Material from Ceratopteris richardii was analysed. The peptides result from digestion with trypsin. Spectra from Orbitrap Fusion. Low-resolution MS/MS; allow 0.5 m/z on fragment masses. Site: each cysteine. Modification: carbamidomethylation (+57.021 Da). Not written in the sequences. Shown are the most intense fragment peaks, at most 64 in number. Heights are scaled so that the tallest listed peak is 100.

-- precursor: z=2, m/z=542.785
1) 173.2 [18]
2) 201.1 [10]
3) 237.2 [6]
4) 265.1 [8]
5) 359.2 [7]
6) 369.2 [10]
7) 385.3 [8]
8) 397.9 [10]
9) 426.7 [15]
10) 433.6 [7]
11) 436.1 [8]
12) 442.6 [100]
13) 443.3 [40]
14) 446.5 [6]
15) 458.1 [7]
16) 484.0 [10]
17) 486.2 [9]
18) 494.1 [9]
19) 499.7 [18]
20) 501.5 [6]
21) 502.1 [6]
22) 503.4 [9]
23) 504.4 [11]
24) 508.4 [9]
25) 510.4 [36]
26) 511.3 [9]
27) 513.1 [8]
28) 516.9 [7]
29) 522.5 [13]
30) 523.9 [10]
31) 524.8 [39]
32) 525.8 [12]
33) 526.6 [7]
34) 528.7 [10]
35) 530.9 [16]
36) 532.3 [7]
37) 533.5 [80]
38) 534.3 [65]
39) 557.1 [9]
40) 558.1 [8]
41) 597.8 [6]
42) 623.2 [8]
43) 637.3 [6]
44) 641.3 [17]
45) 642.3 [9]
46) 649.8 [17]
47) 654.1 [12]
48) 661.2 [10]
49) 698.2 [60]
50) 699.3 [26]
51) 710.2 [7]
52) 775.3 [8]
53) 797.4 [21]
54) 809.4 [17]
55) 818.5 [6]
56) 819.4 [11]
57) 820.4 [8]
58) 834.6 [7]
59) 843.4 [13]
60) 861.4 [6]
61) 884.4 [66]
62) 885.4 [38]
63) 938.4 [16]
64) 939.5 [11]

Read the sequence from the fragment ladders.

Precursor m/z 542.785 at 2+ works out to 1083.555 Da neutral mass.

Beginning at water plus a proton (19.018), read the y ions from the C-terminus:
y ion 641.3: +622.3 = an unread stretch
y ion 698.2: +56.9 = G
y ion 797.4: +99.2 = V
y ion 884.4: +87.0 = S
Delta mass, final y ion to intact peptide (MH+): 200.2 = a gap that could be A + E, or L/I + S, or T + V

With a proton (1.007) as the starting point, the b ladder from the N-terminus reads:
b2 201.1: +200.1 = a gap that could be A + E, or L/I + S, or T + V
b ion 710.2: +509.1 = an unread stretch
b ion 809.4: +99.2 = V
b ion 938.4: +129.0 = E
Mass difference, last b ion to MH+ minus H2O: 128.2 = K/Q

Between the cleavages of b 710.2 and y 641.3, by the precursor mass: 265.9 = a gap that could be E + H

That gives [200.1]SVG[265.9]VE(K/Q); these steps do not settle the rest.

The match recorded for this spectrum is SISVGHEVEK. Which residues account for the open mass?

Gap 200.1 -> SI (200.116)
Gap 265.9 -> HE (266.102)
Its calculated mass is 1083.556 Da, and the precursor gives 1083.555.

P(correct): 0.99
Fragment annotation:
  641.3 y5
  698.2 y6
  797.4 y7
  884.4 y8
  442.6 y8 2+
  201.1 b2
  710.2 b7
  809.4 b8
  938.4 b9
  486.2 y4-H2O
  623.2 y5-H2O
  369.2 b4-H2O
  173.2 a2
  359.2 a4
  533.5 parent-H2O 2+
  642.3 y5 13C
  699.3 y6 13C
  885.4 y8 13C
  939.5 b9 13C